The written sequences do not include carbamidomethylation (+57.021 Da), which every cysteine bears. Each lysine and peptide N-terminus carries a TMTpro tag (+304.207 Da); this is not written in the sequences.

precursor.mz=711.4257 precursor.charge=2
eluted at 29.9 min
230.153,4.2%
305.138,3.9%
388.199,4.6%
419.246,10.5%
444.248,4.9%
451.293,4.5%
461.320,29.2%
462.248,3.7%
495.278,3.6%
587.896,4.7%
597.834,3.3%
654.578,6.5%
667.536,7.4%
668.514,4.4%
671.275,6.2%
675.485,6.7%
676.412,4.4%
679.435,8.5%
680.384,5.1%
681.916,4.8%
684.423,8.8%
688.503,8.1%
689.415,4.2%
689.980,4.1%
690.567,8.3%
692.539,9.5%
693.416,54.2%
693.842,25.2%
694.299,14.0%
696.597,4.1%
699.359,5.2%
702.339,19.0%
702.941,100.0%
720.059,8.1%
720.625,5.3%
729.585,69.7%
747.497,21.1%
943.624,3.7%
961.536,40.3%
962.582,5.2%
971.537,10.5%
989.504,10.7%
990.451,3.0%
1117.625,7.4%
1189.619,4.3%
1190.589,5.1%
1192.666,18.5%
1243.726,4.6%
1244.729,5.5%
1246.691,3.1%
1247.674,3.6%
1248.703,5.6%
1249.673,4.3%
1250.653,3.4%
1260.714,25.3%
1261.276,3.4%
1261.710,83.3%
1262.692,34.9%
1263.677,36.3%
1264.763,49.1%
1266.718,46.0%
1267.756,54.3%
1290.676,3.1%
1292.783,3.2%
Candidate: RPGNQNK
Assignment confidence: 95%
PTMs: only the fixed ones
Chemical formula: C48[13C]14H106N16[15N]4O17
Theoretical neutral mass: 1420.8396 Da
Precursor mass error: -1.9 ppm
Matched intensity: 24%
Bond coverage: 3 of 6
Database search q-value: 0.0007
Taxon: Streptomyces formicae
Neutral mass: 1420.837 Da
Fragment assignments: y3 (693.416), y6 (961.536), b1 (461.320), b6 (971.537), y3-NH3 (676.412), precursor-NH3²⁺ (702.941)

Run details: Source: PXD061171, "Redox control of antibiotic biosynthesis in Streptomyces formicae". Material from Streptomyces formicae was analysed. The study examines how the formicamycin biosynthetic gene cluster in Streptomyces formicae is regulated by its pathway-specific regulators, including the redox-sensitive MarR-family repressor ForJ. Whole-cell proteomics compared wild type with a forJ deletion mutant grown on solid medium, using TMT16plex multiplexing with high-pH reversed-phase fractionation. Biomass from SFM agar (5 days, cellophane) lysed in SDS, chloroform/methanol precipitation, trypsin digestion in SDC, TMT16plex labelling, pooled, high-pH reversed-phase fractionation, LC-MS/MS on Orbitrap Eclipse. The sample: material: whole-cell biomass; medium: SFM agar; time: 5 days growth. Digestion: trypsin. The fragmentation method was CID, and the measurements were made on Orbitrap Eclipse.